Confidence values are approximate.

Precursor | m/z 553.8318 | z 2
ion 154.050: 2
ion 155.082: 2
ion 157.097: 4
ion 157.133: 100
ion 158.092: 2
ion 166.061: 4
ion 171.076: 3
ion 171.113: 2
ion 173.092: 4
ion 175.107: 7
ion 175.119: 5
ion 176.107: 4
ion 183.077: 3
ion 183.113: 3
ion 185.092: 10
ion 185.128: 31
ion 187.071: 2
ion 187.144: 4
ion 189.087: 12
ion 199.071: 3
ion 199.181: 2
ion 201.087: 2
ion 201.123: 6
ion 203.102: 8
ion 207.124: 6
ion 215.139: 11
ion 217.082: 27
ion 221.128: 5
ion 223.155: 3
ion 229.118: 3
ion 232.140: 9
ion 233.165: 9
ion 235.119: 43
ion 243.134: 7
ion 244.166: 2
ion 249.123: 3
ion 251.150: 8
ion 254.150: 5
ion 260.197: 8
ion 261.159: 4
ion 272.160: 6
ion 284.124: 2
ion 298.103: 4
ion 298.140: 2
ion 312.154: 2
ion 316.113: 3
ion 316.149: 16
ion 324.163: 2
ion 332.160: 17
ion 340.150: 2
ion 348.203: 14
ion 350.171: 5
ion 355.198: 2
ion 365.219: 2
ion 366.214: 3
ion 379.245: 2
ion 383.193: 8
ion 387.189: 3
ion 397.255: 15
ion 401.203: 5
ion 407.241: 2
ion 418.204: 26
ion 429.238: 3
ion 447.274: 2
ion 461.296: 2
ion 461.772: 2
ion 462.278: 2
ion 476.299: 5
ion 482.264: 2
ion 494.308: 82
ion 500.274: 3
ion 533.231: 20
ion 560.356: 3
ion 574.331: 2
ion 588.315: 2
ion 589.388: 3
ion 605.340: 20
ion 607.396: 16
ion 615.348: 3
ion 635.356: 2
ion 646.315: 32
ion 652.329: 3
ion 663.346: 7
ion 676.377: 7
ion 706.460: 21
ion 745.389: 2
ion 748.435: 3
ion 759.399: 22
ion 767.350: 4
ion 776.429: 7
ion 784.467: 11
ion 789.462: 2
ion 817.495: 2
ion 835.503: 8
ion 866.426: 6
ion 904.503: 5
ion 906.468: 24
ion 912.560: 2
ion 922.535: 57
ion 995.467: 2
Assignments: a2 157.133, internal-IS-H2O 183.113, b2 185.128, internal-SE-CO 189.087, internal-SE-H2O 199.071, internal-IS 201.123, internal-PH-CO 207.124, internal-SE 217.082, internal-HL-CO 223.155, internal-EV 229.118, internal-PH 235.119, a3 244.166, internal-HL 251.150, b3-H2O 254.150, y2 260.197, b3 272.160, internal-SEV-H2O 298.140, internal-SEV 316.149, internal-LPH 348.203, y3-H2O 379.245, b4-H2O 383.193, y3 397.255, b4 401.203, internal-VLPH 447.274, y8²⁺ 461.772, y8²⁺ isotope 462.278, y4-H2O 476.299, b5-H2O 482.264, y4 494.308, b5 500.274, y5 607.396, y6 706.460, y7-H2O 817.495, y7 835.503, y8 922.535
Candidates, best first:
1. AISEVLPHLK [99%]
Calculated mass: 1105.6495 Da; Error: -0.4 ppm; Organism: Ruegeria pomeroyi; Observed mass: 1105.649 Da
Looks chimeric with: TTFLIDGEGR [z=2] - y1 175.119, b2 203.102, y2 232.140, b3 350.171, y4 418.204, y5 533.231, y6 646.315, y7 759.399, y8 906.468

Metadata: Species listed for the study: Alteromonas macleodii and Ruegeria pomeroyi DSS-3. Sample conditions: strain: DSS-3; material: cells; medium: glucose + acetate. Protease: trypsin. Acquired on Orbitrap Fusion.